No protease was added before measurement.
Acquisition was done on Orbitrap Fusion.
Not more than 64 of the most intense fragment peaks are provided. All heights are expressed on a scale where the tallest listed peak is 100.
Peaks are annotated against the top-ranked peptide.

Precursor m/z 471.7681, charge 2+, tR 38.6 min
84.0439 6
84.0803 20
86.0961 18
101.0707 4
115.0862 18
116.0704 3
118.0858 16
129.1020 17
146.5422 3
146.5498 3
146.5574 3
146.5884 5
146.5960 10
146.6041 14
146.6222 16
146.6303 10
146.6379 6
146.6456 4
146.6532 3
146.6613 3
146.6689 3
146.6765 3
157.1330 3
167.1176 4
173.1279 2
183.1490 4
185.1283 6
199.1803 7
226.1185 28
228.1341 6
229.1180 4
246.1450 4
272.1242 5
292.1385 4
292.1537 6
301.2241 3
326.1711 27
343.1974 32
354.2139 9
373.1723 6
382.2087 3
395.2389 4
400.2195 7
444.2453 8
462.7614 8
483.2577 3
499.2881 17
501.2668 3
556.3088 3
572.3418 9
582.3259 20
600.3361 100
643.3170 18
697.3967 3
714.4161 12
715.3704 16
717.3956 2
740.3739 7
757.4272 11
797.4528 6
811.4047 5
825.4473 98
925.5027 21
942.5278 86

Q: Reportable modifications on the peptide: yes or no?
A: No.

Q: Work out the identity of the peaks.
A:
ion	m/z
immonium Q-17	84.0439
immonium K-17	84.0803
immonium Q	101.0707
y1	118.0858
internal PQ	226.1185
y2-18	228.1341
y2-17	229.1180
y2	246.1450
internal VGD	272.1242
y3-17	326.1711
y3	343.1974
internal GDVT	373.1723
b4-18	382.2087
b4	400.2195
y4	444.2453
precursor-18^2	462.7614
b5	499.2881
a6	572.3418
b6-18	582.3259
b6	600.3361
a8	797.4528
b8	825.4473
precursor	942.5278

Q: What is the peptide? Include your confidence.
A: KVGDVTPQV - secure, 99%

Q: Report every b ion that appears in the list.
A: b4, b5, b6 and b8.